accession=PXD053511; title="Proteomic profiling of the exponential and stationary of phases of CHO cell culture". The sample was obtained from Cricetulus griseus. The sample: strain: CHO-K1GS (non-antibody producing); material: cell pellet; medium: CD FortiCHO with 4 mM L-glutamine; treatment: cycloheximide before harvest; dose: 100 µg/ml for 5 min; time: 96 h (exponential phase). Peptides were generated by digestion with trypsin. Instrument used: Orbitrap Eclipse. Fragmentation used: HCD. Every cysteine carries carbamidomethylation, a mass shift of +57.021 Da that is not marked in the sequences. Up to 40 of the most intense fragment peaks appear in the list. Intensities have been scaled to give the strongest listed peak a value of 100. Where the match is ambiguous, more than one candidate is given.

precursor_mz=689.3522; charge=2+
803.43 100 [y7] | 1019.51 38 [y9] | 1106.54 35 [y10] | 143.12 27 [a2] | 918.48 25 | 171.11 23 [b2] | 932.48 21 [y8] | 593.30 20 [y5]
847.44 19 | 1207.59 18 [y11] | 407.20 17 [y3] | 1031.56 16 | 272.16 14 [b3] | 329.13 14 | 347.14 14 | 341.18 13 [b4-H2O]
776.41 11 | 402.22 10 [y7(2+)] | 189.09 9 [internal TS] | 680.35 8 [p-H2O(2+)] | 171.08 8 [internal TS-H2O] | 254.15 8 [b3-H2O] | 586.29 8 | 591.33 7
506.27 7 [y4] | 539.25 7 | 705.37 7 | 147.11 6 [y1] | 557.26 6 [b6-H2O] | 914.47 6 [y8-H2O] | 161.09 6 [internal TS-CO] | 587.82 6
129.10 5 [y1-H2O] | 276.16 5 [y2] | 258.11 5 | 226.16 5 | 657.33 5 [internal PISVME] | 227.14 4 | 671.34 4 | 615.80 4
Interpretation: GLTSSEPISVMEK, 0.99
Modified residues: none; Calculated monoisotopic mass: 1376.6857 Da; Precursor mass error: +3.0 ppm; Share of listed intensity explained: 73%; Bond coverage: 10 of 12; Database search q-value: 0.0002; Observed mass: 1376.690 Da; Order taken from the database: G1-L2, P7-I8